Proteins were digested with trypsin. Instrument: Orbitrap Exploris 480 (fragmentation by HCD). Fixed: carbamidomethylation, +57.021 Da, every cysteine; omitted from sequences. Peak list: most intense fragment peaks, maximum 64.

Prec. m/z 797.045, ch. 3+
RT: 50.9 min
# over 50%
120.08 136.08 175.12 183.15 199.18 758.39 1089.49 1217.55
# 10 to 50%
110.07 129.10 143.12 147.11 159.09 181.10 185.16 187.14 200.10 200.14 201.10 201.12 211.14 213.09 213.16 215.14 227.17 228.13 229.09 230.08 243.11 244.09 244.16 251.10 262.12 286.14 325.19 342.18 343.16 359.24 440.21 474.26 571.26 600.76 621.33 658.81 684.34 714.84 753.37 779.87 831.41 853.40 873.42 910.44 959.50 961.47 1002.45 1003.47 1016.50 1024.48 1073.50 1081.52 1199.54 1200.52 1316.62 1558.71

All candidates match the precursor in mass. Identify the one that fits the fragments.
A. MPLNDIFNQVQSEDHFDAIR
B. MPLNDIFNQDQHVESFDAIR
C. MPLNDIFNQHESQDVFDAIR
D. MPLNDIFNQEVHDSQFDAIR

MPLNDIFNQVQSEDHFDAIR, choice A. How many b and y ions match? 20 for A, 15 for B, 15 for C and 15 for D.

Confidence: 0.99
Fragment annotation: 175.12 = y1; 359.24 = y3; 474.26 = y4; 621.33 = y5; 758.39 = y6; 873.42 = y7; 1002.45 = y8; 1089.49 = y9; 1217.55 = y10; 1316.62 = y11; 658.81 = y11^2; 1558.71 = y13; 779.87 = y13^2; 853.40 = y14^2; 1024.48 = y17^2; 753.37 = y19^3; 342.18 = b3; 571.26 = b5; 684.34 = b6; 831.41 = b7; 1073.50 = b9; 1199.54 = y10-H2O; 1200.52 = y10-NH3; 600.76 = y10-NH3^2; 201.10 = a2; 183.15 = int(PL-CO); 200.14 = int(LN-CO); 211.14 = int(PL); 228.13 = int(LN); 230.08 = int(ND); 243.11 = int(NQ); 262.12 = int(FN); 325.19 = int(PLN); 440.21 = int(PLND); 110.07 = imm. H; 120.08 = imm. F